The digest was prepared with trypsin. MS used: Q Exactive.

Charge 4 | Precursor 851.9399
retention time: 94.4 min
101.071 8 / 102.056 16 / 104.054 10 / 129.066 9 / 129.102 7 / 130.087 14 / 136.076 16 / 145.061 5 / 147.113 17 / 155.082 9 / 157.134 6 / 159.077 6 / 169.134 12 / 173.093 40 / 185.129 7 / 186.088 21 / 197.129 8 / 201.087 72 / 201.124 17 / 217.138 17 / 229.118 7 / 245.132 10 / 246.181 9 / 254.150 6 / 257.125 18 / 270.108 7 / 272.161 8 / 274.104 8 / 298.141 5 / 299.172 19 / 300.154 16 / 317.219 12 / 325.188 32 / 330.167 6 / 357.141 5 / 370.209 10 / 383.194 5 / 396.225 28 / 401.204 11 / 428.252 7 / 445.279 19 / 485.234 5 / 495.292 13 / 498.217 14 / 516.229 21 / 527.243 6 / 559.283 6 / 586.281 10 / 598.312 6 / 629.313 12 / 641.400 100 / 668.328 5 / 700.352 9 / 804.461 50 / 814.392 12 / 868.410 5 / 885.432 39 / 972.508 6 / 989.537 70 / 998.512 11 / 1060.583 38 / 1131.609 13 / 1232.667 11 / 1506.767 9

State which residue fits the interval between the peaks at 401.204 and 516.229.
It works out to 115.025, which fits aspartate (D) (residue mass 115.027).

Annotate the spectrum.
101.071 → immonium Q
102.056 → immonium E
104.054 → immonium M
129.066 → int(AG)
129.102 → y_1-H2O
130.087 → y_1-NH3
136.076 → immonium Y
145.061 → int(SG)
147.113 → y_1
157.134 → int(IA-CO)
159.077 → int(GT)
169.134 → int(PV-CO)
173.093 → a_2
185.129 → int(IA)
186.088 → int(AN)
197.129 → int(PV)
201.087 → b_2
201.124 → int(VT)
217.138 → int(IM-CO)
229.118 → int(EV)
245.132 → int(IM)
246.181 → y_2
257.125 → int(ANA)
272.161 → a_3
274.104 → int(DGT)
299.172 → int(IAN)
300.154 → b_3
317.219 → y_3
325.188 → int(PVQ)
330.167 → int(EVT)
370.209 → int(IANA)
383.194 → b_4-H2O
396.225 → int(PVQA)
401.204 → b_4
428.252 → y_4-NH3
445.279 → y_4
495.292 → int(PVQAV)
498.217 → b_5-H2O
516.229 → b_5
629.313 → b_6
641.400 → y_6
700.352 → b_7
804.461 → y_7
814.392 → b_8
868.410 → b_9-NH3
885.432 → b_9
972.508 → y_9-NH3
989.537 → y_9
998.512 → b_10
1060.583 → y_10
1131.609 → y_11
1232.667 → y_12

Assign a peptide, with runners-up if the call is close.
AEVTDIANAILDGTSAIMLSGETAAGQYPVQAVK, 99%

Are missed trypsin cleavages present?
No site was missed.

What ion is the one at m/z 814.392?
At m/z 814.392 the ion is b_8, which denotes the first 8 residues (AEVTDIAN), charge 1+.